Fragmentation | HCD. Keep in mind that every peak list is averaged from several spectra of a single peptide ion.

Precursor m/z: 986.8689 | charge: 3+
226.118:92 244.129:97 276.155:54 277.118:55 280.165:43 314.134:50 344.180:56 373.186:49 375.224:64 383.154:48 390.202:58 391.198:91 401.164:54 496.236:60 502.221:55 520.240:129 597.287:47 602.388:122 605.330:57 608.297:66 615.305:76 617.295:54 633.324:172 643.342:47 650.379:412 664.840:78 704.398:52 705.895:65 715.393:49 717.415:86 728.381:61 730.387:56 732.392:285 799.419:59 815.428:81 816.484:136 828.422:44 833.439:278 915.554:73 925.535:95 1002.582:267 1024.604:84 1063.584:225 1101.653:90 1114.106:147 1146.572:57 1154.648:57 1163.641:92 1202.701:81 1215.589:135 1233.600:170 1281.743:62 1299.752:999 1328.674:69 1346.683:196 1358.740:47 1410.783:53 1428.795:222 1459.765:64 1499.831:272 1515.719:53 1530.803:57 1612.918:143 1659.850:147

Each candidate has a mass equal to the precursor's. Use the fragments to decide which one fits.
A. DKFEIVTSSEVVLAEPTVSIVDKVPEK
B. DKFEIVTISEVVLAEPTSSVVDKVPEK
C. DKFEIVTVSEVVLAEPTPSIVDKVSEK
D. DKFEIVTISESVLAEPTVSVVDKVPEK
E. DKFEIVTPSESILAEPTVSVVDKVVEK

Result: E, DKFEIVTPSESILAEPTVSVVDKVVEK.

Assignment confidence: very high
Fragment annotation: 276.155 y2 +EK, 375.224 y3 +V, 602.388 y5 +KV, 717.415 y6 +D, 816.484 y7 +V, 915.554 y8 +V, 1002.582 y9 +S, 1101.653 y10 +V, 1202.701 y11 +T, 1299.752 y12 +P, 650.379 y12++, 1428.795 y13 +E, 1499.831 y14 +A, 1612.918 y15 +L, 1063.584 y20++, 1114.106 y21++ +T, 1163.641 y22++ +V, 244.129 b2 +DK, 391.198 b3 +F, 520.240 b4 +E, 633.324 b5 +I, 732.392 b6 +V, 833.439 b7 +T, 1146.572 b10 +PSE, 1233.600 b11 +S, 1346.683 b12 +I, 1459.765 b13 +L, 730.387 b13++, 1530.803 b14 +A, 1659.850 b15 +E, 1281.743 y12-H2O, 1410.783 y13-H2O, 705.895 y13-H2O++, 226.118 b2-H2O, 373.186 b3-H2O, 815.428 b7-H2O, 1215.589 b11-H2O, 608.297 b11-H2O++, 1328.674 b12-H2O, 664.840 b12-H2O++, 605.330 a5, 704.398 a6, 277.118 int(FE), 314.134 int(PSE), 390.202 int(FEI), 401.164 int(PSES)